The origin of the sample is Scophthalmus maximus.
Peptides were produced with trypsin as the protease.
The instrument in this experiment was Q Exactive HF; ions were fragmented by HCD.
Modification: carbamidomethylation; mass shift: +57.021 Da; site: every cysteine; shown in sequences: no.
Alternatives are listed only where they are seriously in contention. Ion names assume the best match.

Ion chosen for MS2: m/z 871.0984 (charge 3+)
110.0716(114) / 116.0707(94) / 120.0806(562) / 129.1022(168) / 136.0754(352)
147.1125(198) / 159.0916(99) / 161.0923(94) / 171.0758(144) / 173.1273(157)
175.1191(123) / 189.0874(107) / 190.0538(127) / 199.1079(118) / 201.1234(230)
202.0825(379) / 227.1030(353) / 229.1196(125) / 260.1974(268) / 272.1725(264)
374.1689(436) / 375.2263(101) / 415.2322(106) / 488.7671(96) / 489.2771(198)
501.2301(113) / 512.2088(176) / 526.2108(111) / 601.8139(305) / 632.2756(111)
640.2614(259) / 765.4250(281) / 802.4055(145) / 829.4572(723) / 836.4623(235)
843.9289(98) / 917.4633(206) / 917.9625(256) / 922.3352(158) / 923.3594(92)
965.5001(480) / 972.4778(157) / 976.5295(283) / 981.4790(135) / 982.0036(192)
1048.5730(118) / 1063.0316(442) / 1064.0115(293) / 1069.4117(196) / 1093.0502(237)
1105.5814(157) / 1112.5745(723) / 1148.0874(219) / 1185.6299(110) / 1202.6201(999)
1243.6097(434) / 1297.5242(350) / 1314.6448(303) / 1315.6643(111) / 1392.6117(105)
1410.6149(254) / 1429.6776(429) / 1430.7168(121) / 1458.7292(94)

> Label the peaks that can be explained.
110.0716 [imm. H], 120.0806 [imm. F], 129.1022 [y1-H2O], 136.0754 [imm. Y], 147.1125 [y1], 159.0916 [imm. W], 161.0923 [a2], 171.0758 [b2-H2O], 189.0874 [b2], 260.1974 [y2], 374.1689 [b4], 375.2263 [y3], 843.9289 [y15²⁺], 917.4633 [y16²⁺], 917.9625 [y16²⁺+i], 972.4778 [y17-H2O²⁺], 981.4790 [y17²⁺], 1048.5730 [y9], 1063.0316 [y18²⁺], 1148.0874 [y20²⁺], 1185.6299 [y10], 1458.7292 [y13]

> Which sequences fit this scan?
STQGIYQFDLSGEHGGIWFLDLK
Confidence: 99%
Other candidates: none found

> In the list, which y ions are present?
y1, y2, y3, y9, y10, y13, y15, y16, y17, y18 and y20.

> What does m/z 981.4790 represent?
The signal at m/z 981.4790 is annotated y17²⁺: the last 17 residues (QFDLSGEHGGIWFLDLK), charge 2+.

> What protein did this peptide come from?
Hydroxysteroid dehydrogenase-like protein 2 (F2P81_016373, A0A6A4SHX1), residues 325 to 347 (other genes whose proteins hold it: 2).

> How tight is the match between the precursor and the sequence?
By calculation the m/z is 871.0991, which means an error of -0.8 ppm.